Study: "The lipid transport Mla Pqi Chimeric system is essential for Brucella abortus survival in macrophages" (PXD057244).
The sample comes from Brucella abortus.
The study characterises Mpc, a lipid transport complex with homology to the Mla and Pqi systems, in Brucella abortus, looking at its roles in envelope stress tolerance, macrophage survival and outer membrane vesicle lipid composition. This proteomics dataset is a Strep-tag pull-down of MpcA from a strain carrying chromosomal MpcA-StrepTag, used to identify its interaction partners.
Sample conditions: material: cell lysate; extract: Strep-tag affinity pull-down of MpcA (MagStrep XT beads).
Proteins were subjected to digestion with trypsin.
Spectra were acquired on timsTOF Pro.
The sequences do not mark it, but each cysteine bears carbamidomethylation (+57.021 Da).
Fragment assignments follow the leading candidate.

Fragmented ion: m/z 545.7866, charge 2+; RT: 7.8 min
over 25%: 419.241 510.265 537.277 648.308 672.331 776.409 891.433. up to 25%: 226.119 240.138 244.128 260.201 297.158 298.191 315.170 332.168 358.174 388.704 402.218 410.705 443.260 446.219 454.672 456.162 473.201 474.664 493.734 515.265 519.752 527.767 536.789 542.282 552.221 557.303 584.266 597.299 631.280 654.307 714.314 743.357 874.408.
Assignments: 419.24 -> y3, 648.31 -> y5, 776.41 -> y6, 388.70 -> y6++, 891.43 -> y7, 446.22 -> y7++, 510.27 -> y8++, 315.17 -> b3, 443.26 -> b4, 557.30 -> b5, 672.33 -> b6, 402.22 -> y3-NH3, 631.28 -> y5-NH3, 874.41 -> y7-NH3, 297.16 -> b3-H2O, 537.28 -> p-NH3++, 244.13 -> internal KD, 358.17 -> internal DKN, 473.20 -> internal DKND
Potential peptides:
* AKDKNDPFR, confident, 99%
PTMs: none | Intensity explained: 79% | Bonds covered: 6 of 8 | Protein's organism: Brucella abortus | Residues whose order the peaks leave open: P7-R9